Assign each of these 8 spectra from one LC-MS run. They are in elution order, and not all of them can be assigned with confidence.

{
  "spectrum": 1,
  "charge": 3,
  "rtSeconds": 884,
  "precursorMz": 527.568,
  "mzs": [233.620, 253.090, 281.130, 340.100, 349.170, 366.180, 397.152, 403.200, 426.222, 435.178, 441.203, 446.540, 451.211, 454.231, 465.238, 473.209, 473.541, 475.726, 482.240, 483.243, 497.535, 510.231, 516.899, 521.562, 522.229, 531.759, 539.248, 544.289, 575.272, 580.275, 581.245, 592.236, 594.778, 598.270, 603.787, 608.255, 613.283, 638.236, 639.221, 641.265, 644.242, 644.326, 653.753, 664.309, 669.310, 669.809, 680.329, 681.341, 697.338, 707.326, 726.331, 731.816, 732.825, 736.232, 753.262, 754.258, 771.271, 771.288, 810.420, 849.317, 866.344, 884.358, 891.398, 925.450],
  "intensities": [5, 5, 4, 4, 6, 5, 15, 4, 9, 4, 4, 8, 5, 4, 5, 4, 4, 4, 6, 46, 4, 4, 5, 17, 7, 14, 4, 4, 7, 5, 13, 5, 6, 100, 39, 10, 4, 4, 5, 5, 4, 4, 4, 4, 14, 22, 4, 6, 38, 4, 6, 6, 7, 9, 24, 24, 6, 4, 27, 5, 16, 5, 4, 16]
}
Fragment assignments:
426.222  y3+
483.243  y4+
598.270  y5+
697.338  y6+
349.170  y6++
810.420  y7+
925.450  y8+
531.759  y9++
575.272  y10++
603.787  y11++
669.310  y12++
446.540  y12+++
726.331  y13++
771.271  b7+
884.358  b8+
581.245  y5-NH3+
454.231  y8-H2O++
594.778  y11-H2O++
638.236  b6-H2O+
639.221  b6-NH3+
753.262  b7-H2O+
754.258  b7-NH3+
866.344  b8-H2O+
521.562  precursor-H2O+++
366.180  internal-HDI
669.809  y12++ M+1
Top hit: ENMGSHDIVDGNHR (99%)
Precursor neutral mass: 1579.682 Da; Specificity: one end was not made by the enzyme; Order not fixed by the main ion series: N12-R14

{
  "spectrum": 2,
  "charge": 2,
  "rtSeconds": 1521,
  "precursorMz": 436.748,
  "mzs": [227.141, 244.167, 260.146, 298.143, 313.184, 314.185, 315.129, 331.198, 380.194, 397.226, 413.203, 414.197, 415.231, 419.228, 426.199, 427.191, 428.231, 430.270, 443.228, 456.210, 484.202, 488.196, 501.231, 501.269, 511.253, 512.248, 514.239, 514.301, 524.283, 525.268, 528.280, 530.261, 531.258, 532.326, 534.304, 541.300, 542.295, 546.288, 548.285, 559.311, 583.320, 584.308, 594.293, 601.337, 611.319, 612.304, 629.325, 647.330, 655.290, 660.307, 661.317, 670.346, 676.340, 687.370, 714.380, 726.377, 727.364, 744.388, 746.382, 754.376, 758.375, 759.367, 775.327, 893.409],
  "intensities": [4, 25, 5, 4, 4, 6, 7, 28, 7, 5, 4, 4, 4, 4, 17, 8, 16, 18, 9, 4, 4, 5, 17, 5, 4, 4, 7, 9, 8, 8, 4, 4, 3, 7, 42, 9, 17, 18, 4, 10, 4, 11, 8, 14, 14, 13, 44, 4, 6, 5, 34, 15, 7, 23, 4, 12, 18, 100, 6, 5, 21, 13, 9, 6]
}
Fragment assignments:
244.167  y2+
331.198  y3+
430.270  y4+
559.311  y5+
687.370  y6+
744.388  y7+
314.185  b3+
443.228  b4+
542.295  b5+
629.325  b6+
726.377  b7+
227.141  y2-NH3+
313.184  y3-H2O+
541.300  y5-H2O+
670.346  y6-NH3+
727.364  y7-NH3+
426.199  b4-NH3+
524.283  b5-H2O+
525.268  b5-NH3+
611.319  b6-H2O+
612.304  b6-NH3+
415.231  a4+
514.301  a5+
601.337  a6+
428.231  precursor-NH3++
315.129  internal-GQE
413.203  internal-EVSP
Top hit: KGQEVSPK (99%)
Precursor neutral mass: 871.481 Da; Specificity: one end was not made by the enzyme; Order not fixed by the main ion series: none

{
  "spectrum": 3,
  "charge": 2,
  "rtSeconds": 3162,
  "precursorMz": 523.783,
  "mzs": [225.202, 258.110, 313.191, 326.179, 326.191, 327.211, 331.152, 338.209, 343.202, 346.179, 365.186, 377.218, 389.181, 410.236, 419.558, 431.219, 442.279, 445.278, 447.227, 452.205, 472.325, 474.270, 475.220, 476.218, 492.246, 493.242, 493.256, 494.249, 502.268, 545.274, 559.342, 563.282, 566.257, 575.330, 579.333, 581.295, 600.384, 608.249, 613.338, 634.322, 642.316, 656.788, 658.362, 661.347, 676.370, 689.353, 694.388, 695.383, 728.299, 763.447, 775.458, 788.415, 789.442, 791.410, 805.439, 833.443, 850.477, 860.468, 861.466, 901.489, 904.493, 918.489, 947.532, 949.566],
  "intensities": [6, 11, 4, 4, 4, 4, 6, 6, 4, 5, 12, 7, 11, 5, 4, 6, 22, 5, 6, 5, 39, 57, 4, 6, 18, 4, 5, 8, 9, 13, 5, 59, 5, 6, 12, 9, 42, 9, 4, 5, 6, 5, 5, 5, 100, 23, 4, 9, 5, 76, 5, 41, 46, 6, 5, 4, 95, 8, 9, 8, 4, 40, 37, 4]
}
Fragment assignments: none made
Top hit: none found
Precursor neutral mass: 1045.551 Da

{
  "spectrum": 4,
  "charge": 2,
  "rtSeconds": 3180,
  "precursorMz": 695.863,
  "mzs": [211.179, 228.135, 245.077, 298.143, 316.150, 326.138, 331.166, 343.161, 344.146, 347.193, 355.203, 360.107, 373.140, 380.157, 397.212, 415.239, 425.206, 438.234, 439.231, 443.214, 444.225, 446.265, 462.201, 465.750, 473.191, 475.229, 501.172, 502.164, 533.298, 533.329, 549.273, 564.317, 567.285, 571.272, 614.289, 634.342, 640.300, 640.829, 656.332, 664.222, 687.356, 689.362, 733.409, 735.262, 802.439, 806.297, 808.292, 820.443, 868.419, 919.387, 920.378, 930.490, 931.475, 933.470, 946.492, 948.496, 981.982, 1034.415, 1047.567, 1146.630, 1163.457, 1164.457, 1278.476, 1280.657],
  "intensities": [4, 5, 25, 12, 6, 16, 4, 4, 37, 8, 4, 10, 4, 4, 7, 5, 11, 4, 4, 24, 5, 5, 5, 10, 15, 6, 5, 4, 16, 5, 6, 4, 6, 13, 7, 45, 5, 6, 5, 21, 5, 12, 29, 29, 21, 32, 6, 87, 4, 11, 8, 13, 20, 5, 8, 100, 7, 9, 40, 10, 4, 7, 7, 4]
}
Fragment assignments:
347.193  y3+
446.265  y4+
533.298  y5+
634.342  y6+
733.409  y7+
820.443  y8+
948.496  y9+
1047.567  y10+
1146.630  y11+
245.077  b2+
344.146  b3+
443.214  b4+
571.272  b5+
802.439  y8-H2O+
930.490  y9-H2O+
931.475  y9-NH3+
465.750  y9-H2O++
326.138  b3-H2O+
425.206  b4-H2O+
640.300  b6-H2O+
316.150  a3+
228.135  internal-VQ
Top hit: EN(deam)VVQSVTSVAEK (95%)
Precursor neutral mass: 1389.711 Da; Order not fixed by the main ion series: E1-N2, A11-K13

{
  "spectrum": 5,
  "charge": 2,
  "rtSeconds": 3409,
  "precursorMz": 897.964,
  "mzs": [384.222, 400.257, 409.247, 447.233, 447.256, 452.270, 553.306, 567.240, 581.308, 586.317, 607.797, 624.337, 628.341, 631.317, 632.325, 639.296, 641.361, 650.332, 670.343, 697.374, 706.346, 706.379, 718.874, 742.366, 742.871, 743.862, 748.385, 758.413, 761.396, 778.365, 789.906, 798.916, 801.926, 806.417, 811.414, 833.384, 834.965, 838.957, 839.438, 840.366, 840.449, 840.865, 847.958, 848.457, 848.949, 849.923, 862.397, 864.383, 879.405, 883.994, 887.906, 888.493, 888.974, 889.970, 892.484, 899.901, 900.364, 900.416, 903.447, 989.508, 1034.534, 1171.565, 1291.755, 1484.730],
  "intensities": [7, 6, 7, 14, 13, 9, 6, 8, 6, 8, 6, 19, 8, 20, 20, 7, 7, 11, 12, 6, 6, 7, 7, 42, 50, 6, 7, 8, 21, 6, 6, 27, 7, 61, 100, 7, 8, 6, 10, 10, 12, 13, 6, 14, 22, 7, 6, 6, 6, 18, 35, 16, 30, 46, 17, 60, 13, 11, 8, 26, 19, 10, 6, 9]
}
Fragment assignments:
447.233  y5+
806.417  y8+
1034.534  y10+
650.332  y13++
742.366  y15++
798.916  y16++
409.247  b4+
553.306  b6+
624.337  b7+
761.396  b8+
989.508  b10+
903.447  y9-H2O+
789.906  y16-H2O++
742.871  y15++ M+1
Top hit: PTLPSGAHLDPYVAGSGR (99%)
Precursor neutral mass: 1793.913 Da; Specificity: one end was not made by the enzyme; Order not fixed by the main ion series: P1-T2, L9-D10, P11-V13, A14-R18

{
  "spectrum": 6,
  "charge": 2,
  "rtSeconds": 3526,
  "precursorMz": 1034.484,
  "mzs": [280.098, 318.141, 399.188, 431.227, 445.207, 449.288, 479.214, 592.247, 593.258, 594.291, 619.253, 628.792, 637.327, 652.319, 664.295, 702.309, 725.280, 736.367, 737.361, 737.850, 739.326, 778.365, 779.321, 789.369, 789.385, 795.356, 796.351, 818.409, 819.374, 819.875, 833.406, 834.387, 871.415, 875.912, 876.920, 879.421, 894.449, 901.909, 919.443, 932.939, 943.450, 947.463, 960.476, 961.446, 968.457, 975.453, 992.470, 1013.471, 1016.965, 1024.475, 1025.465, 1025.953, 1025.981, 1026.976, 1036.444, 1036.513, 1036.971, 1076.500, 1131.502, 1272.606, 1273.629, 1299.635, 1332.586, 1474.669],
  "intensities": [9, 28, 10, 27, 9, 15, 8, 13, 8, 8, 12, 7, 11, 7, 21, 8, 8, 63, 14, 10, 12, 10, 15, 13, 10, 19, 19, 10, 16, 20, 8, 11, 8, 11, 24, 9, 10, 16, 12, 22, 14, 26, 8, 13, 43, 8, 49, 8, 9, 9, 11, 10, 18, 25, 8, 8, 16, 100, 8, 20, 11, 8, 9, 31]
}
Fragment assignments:
318.141  y3+
431.227  y4+
594.291  y5+
796.351  y7+
992.470  y9+
1332.586  y12+
449.288  b4+
736.367  b7+
833.406  b8+
947.463  b9+
1076.500  b10+
1272.606  b12+
1474.669  b14+
737.850  b14++
819.374  b15++
875.912  b16++
932.939  b17++
968.457  b18++
779.321  y7-NH3+
975.453  y9-NH3+
1025.465  precursor-H2O++
1025.981  precursor-NH3++
399.188  internal-PVSD
479.214  internal-SDYI
819.875  b15++ M+1
Top hit: VVLHDGDPNEPVSDYINAN (99%)
Precursor neutral mass: 2066.953 Da; Specificity: one end was not made by the enzyme; Order not fixed by the main ion series: V1-H4, D5-D7, P11-V12, S13-D14

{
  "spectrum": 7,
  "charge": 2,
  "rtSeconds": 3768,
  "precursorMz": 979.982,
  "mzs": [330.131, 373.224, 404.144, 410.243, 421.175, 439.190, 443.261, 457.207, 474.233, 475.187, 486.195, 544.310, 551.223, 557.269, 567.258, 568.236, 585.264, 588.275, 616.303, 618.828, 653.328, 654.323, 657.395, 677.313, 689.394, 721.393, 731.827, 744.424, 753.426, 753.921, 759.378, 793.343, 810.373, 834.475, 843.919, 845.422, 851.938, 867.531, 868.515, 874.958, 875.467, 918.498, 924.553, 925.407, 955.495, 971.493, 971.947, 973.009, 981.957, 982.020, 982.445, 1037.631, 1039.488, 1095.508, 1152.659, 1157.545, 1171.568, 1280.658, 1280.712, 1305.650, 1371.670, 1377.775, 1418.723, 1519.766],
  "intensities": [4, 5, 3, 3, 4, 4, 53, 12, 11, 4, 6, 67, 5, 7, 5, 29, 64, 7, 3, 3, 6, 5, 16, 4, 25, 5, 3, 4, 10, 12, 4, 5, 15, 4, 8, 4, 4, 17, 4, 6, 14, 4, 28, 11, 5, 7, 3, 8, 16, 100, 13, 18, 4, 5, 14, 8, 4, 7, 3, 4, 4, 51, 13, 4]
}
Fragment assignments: none made
Top hit: no reliable match
Precursor neutral mass: 1957.949 Da

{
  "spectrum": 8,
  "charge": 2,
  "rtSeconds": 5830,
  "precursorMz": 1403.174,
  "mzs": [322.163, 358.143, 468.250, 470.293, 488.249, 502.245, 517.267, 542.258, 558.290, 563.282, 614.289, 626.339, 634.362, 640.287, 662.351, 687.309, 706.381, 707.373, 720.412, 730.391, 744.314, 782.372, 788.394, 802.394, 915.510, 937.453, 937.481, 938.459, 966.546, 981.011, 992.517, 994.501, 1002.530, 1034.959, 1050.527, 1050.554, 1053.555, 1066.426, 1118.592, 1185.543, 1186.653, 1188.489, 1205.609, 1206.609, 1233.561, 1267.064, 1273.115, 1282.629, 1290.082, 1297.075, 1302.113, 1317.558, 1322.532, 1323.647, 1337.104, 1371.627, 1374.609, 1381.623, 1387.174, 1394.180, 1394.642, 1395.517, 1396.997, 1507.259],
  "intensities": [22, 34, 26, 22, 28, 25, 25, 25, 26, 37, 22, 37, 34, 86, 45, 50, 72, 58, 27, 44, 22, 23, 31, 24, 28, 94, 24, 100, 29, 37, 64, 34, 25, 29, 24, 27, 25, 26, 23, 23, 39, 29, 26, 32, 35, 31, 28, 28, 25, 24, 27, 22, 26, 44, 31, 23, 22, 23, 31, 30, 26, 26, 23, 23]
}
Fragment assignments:
640.287  y5+
937.453  y8+
563.282  b5+
662.351  b6+
1118.592  b11+
938.459  y8+ M+1
Top hit: TTFVNVIASGQFNEDMIPTVGFNM(ox)R selected as M+1 (50%); alternatively TTFVNVIASGQFN(deam)EDMIPTVGFNM(ox)R (25%)
Deamidation and a 13C precursor both add about 1 Da.
Precursor neutral mass: 2804.333 Da (M+1 peak)

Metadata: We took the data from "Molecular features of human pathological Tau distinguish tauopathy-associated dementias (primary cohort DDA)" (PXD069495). The sample was taken from Homo sapiens. Experimental condition: material: cerebral cortex; clinical group: chronic traumatic encephalopathy; extract: sarkosyl-insoluble fraction. Digestion enzyme: trypsin. The instrument was timsTOF Pro.